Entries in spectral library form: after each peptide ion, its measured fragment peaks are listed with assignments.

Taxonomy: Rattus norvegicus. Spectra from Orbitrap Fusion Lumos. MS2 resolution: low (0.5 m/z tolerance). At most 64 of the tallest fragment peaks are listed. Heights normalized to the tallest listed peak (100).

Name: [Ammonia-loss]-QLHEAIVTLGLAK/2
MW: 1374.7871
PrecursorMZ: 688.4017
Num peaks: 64
129.10 42 y1-H2O+
130.12 30
136.05 14
147.08 35 y1+
171.08 21
182.95 11
185.02 17
200.06 13 y2-H2O+
201.15 11
215.11 19
218.19 65 y2+
242.07 13
243.15 13
258.05 11
267.15 23
283.17 11
314.16 13 y3-NH3+
334.15 28 a3+
338.03 14
362.11 97 b3+
363.12 24 b3+ iso1
367.08 14
380.05 13
381.01 12
385.20 11
388.14 41 y4+
389.14 11 y4+ iso1
429.30 23
438.23 21
456.28 13
463.10 19 a4+
480.02 11
484.23 12 y5-NH3+
491.15 93 b4+
492.21 34 b4+ iso1
501.23 19 y5+
534.21 12 a5+
537.32 11
548.27 11
562.18 100 b5+
563.08 30 b5+ iso1
564.14 12
576.48 22 y11++
584.27 11 y6-H2O+
602.34 32 y6+
603.12 11
647.26 17 a6+
657.08 13
675.27 54 b6+
676.21 25 b6+ iso1
701.30 22 y7+
746.25 12
774.22 23
775.25 10
814.45 26 y8+
818.14 11
857.35 34 b8-H2O+
858.38 14
885.47 21 y9+
886.29 25
1014.46 20 y10+
1015.54 12 y10+ iso1
1045.47 11 b10+
1046.40 17
Confidence in the match: almost certain

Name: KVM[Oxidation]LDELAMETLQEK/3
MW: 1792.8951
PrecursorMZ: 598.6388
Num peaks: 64
129.10 96 y1-H2O+
130.04 54
136.05 88
147.13 63 y1+
155.05 36
159.13 60
169.06 35
175.05 82
183.16 51
185.20 65
187.16 37
199.13 63
201.09 36
213.09 66
215.11 41
227.08 41
233.08 35
240.12 42
244.07 41
245.13 40
258.12 85
259.07 52
261.02 45
272.17 100
276.21 41 y2+
298.21 34
311.20 34
325.19 38
358.12 35
369.09 35
371.09 36
385.18 41
386.15 51
387.17 72
404.20 39 y3+
464.28 33
470.21 39
481.25 34
482.22 45
499.26 75
500.11 42
501.01 32
505.17 36
517.33 34 y4+
518.23 42
553.19 50
563.05 32
576.54 33
580.78 62
589.40 37
603.31 64 b5+
612.36 35
618.24 91 y5+
619.25 34 y5+ iso1
668.25 33
696.31 41 b12++
710.23 31
725.47 44
732.23 92
747.38 94 y6+
781.40 33
845.48 54 b7+
854.39 39
878.41 59 y7+
Confidence in the match: almost certain